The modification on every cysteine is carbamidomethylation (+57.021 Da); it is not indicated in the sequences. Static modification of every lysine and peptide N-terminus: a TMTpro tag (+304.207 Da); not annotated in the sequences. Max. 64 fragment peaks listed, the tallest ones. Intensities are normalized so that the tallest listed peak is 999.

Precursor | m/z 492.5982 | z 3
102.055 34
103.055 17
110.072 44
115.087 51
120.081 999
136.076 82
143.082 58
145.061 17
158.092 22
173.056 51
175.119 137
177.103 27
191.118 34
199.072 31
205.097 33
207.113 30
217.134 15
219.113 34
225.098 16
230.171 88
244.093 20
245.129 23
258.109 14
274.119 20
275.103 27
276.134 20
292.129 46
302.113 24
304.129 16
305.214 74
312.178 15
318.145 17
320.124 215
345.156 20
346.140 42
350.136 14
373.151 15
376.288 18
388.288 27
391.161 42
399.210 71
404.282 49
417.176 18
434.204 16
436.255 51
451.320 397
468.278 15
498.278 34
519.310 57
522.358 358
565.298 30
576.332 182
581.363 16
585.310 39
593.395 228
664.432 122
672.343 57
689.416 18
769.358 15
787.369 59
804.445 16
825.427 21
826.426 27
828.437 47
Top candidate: VDGIDSSVSHR
ID confidence: confident, 99%
Formula: C55[13C]7H103N17[15N]2O22; Error: +1.8 ppm; Share of listed intensity explained: 20%; Order not shown by the fragments: none
Assignments: 175.119: y1, 312.178: y2, 399.210: y3, 498.278: y4, 585.310: y5, 672.343: y6, 787.369: y7, 404.282: b1, 519.310: b2, 576.332: b3, 689.416: b4, 804.445: b5, 158.092: y1-NH3, 769.358: y7-H2O, 376.288: a1, 110.072: Imm-H, 305.214: intact tag

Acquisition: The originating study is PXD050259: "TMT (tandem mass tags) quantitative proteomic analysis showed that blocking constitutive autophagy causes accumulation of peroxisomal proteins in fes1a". Sample organism: Arabidopsis thaliana. Sample details: material: seedlings; medium: MS solid medium. The digest was prepared with trypsin. Instrument used: Q Exactive HF. Fragmentation used: HCD.